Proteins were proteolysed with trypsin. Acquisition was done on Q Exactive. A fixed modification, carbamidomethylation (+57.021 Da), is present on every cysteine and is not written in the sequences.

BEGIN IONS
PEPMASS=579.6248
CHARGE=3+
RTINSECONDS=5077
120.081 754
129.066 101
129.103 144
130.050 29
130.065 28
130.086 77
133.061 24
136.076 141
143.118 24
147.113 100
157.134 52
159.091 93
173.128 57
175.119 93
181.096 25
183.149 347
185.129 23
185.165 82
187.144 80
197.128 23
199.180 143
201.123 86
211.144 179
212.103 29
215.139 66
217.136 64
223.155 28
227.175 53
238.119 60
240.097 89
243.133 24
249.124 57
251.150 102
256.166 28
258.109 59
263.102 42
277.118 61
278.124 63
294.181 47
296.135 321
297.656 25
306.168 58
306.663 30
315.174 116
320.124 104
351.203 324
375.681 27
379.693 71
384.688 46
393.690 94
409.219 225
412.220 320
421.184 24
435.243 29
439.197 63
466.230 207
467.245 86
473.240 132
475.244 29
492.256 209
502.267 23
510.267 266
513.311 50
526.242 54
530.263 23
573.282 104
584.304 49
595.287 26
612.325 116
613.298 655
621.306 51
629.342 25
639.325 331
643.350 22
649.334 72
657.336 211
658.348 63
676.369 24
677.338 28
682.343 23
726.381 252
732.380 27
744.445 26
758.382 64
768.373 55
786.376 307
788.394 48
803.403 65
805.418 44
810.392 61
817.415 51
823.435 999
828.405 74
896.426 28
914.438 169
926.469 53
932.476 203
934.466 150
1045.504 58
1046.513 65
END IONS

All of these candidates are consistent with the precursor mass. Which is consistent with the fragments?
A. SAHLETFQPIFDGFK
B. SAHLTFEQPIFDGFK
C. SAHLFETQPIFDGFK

B fits best. Compare the matched b and y ions: 13 for A, 15 for B and 13 for C.

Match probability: 99%
Ions assigned: 120.081 F immonium; 129.103 y1-H2O; 130.086 y1-NH3; 147.113 y1; 183.149 int(PI-CO); 187.144 int(LT-CO); 197.128 int(LT-H2O); 211.144 int(PI); 215.139 int(LT); 223.155 int(HL-CO); 240.097 int(EQ-H2O); 249.124 int(TF); 251.150 int(HL); 258.109 int(EQ); 263.102 int(FD); 277.118 int(FE); 278.124 b3-H2O; 294.181 y2; 296.135 b3; 320.124 int(FDG); 351.203 y3; 384.688 b7-H2O++; 393.690 b7++; 409.219 b4; 412.220 y7++; 466.230 y4; 467.245 y8-H2O++; 473.240 int(PIFD); 492.256 b5-H2O; 510.267 b5; 530.263 int(PIFDG); 595.287 y5-H2O; 613.298 y5; 629.342 a6; 639.325 b6-H2O; 657.336 b6; 726.381 y6; 758.382 a7; 768.373 b7-H2O; 786.376 b7; 805.418 y7-H2O; 823.435 y7; 896.426 b8-H2O; 914.438 b8; 934.466 y8-NH3